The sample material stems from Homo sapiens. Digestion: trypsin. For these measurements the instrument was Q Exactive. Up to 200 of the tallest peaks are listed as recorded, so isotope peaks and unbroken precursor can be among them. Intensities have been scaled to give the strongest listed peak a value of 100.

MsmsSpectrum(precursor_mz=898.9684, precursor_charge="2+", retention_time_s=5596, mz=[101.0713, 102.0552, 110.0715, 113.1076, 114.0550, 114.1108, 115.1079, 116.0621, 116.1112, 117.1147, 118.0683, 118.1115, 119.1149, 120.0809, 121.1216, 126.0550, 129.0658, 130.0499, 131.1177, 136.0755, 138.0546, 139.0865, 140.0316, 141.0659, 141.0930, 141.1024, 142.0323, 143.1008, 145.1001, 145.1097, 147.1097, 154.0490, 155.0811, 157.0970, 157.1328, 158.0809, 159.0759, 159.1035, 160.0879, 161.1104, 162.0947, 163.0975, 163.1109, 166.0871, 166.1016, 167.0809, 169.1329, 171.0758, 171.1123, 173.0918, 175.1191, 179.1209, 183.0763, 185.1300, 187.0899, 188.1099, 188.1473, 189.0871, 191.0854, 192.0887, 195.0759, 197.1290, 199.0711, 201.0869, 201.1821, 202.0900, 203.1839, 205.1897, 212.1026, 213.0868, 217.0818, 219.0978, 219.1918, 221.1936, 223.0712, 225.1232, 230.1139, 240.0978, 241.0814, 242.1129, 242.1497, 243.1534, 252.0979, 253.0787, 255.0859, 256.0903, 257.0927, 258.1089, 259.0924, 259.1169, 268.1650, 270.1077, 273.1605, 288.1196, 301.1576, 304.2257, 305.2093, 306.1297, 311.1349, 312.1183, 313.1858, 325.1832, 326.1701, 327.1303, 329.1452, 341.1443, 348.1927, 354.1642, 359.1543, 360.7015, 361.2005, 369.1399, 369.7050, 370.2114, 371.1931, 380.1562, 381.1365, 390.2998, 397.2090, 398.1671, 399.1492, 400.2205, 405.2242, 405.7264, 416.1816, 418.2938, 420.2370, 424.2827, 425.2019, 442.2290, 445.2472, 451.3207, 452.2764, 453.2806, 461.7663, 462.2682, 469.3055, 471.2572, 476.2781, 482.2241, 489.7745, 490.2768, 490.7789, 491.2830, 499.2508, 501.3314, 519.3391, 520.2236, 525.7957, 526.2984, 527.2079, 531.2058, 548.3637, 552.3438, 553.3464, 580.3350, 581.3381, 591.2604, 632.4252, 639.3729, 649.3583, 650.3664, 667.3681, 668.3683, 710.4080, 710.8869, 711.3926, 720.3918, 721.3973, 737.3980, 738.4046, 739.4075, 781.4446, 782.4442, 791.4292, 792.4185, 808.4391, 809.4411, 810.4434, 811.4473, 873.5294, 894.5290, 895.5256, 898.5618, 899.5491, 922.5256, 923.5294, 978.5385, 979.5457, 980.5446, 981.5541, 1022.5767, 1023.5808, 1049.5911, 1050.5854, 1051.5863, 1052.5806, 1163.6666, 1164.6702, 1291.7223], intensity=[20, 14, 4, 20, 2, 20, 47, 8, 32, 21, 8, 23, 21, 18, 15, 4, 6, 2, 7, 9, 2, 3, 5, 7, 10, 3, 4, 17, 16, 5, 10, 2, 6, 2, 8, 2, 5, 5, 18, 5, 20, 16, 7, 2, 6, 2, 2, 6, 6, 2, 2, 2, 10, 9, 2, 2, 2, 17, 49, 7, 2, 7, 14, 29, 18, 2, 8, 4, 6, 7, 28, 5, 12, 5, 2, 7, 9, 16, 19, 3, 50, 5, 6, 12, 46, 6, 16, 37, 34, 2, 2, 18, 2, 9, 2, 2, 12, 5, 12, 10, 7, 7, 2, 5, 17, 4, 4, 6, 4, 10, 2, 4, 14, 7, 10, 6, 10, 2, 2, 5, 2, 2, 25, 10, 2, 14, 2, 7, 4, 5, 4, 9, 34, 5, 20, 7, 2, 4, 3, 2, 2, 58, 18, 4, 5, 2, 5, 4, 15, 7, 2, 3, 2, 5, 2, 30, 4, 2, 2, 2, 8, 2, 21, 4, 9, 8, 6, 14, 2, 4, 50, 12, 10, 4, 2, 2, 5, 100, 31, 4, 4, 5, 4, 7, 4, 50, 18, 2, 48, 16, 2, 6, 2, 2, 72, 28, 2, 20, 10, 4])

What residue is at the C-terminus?
Alanine, A.

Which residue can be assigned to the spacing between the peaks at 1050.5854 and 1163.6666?
That is a gap of 113.0812, so it matches leucine or isoleucine (L/I) (residue mass 113.0841).

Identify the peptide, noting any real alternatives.
(+304.21)-FQSAAIGALQEASEA
Confidence in the match: 0.99

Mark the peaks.
mz,ion
219.0978,y2
306.1297,y3
452.2764,b1
580.3350,b2
667.3681,b3
738.4046,b4
809.4411,b5
922.5256,b6
979.5457,b7
1050.5854,b8
1163.6666,b9
1291.7223,b10
201.0869,y2-H2O
288.1196,y3-H2O
359.1543,y4-H2O
649.3583,b3-H2O
720.3918,b4-H2O
791.4292,b5-H2O
792.4185,b5-NH3
424.2827,a1
552.3438,a2
639.3729,a3
710.4080,a4
781.4446,a5
894.5290,a6
212.1026,internal SAA-H2O
230.1139,internal SAA
242.1497,internal AIG
311.1349,internal QEA-H2O
313.1858,internal ALQ
329.1452,internal QEA
371.1931,internal LQE
442.2290,internal ALQE
101.0713,Imm-Q
102.0552,Imm-E
305.2093,intact tag
113.1076,reporter ion
114.1108,reporter ion
115.1079,reporter ion
116.1112,reporter ion
117.1147,reporter ion
118.1115,reporter ion
119.1149,reporter ion
121.1216,reporter ion
202.0900,y2-H2O+i
243.1534,internal AIG+i
453.2806,b1+i
553.3464,a2+i
581.3381,b2+i
650.3664,b3-H2O+i
668.3683,b3+i
721.3973,b4-H2O+i
739.4075,b4+i
782.4442,a5+i
810.4434,b5+i
811.4473,b5+2i
895.5256,a6+i
923.5294,b6+i
980.5446,b7+i
981.5541,b7+2i
1051.5863,b8+i
1052.5806,b8+2i
1164.6702,b9+i

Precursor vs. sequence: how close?
Expected m/z 898.9702; deviation -2.0 ppm.